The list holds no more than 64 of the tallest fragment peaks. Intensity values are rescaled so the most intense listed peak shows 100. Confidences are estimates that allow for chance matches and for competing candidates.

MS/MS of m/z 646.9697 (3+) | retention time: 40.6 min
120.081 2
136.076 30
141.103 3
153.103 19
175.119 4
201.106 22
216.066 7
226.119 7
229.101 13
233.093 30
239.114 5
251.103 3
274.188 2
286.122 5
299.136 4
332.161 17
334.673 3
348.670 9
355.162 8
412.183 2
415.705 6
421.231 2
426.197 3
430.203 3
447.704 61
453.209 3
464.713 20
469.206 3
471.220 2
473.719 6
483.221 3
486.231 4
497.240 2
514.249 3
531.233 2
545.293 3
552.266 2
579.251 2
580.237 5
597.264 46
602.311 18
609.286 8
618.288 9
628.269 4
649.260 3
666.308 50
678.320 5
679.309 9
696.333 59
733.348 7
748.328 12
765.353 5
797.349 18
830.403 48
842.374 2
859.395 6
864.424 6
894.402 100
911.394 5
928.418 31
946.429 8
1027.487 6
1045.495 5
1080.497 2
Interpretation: PQEGGQVYSVPMGGMM[+15.9949]VR - 80% or PQEGGQVYSVPMGGM[+15.9949]MVR - 20%
Source protein: Proteasome subunit beta type-6 (PSMB6, P28072); Precursor neutral mass: 1937.887 Da
Assignments under the best match:
| m/z | ion |
|---|---|
| 136.08 | Imm-Y |
| 175.12 | y1 |
| 201.11 | PM-28 internal |
| 226.12 | b2 |
| 229.10 | PM internal |
| 233.09 | YS-18 internal |
| 251.10 | YS internal |
| 274.19 | y2 |
| 286.12 | PMG internal |
| 355.16 | b3 |
| 412.18 | b4 |
| 415.71 | y8-64(2+) |
| 447.70 | y8(2+) |
| 469.21 | b5 |
| 497.24 | y9(2+) |
| 552.27 | y4 |
| 579.25 | b6-18 |
| 580.24 | b6-17 |
| 597.26 | b6 |
| 602.31 | y6-64 |
| 609.29 | y5 |
| 666.31 | y6 |
| 678.32 | b7-18 |
| 679.31 | b7-17 |
| 696.33 | b7 |
| 733.35 | y7-64 |
| 797.35 | y7 |
| 830.40 | y8-64 |
| 842.37 | b8-17 |
| 859.40 | b8 |
| 894.40 | y8 |
| 928.42 | b9-18 |
| 946.43 | b9 |
| 1027.49 | b10-18 |
| 1045.50 | b10 |
| 1080.50 | y10 |

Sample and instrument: The sample analysed here came from Homo sapiens. Fragmentation type: HCD.